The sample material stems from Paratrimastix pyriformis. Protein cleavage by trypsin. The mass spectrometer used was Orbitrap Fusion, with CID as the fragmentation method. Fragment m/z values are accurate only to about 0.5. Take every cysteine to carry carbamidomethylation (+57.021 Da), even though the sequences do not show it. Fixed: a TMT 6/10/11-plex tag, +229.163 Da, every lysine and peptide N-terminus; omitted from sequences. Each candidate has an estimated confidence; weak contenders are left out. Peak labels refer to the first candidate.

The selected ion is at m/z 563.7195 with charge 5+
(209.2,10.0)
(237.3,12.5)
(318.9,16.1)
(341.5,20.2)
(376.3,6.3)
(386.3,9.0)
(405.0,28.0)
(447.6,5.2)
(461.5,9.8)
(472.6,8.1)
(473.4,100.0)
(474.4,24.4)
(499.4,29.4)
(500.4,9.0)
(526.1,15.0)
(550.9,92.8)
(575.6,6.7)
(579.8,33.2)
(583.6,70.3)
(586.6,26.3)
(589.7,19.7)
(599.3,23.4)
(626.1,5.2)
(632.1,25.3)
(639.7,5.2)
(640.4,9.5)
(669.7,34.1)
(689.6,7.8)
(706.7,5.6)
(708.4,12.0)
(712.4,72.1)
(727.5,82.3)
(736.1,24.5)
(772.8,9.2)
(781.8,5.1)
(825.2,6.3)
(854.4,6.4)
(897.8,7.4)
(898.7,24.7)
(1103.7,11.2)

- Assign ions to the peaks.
  - y1, 376.3
- y2, 473.4
- y2^2+, 237.3
- y4^2+, 341.5
- y12^3+, 550.9
- y16^3+, 708.4
- y17^3+, 727.5
- y18^3+, 772.8
- b2, 386.3
- b3, 499.4
- b4^2+, 318.9
- b6^2+, 405.0
- b7^2+, 461.5
- b8^2+, 526.1
- b9^2+, 583.6
- b10^2+, 639.7
- b11^2+, 689.6
- b14^2+, 897.8
- b14^3+, 599.3
- b17^3+, 712.4
- b18^3+, 736.1
- b19^3+, 781.8
- y2 isotope, 474.4
- b3 isotope, 500.4

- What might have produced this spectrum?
  GVIHGDLEDIVNRFPIEAHPK
Confidence: near certain, 99%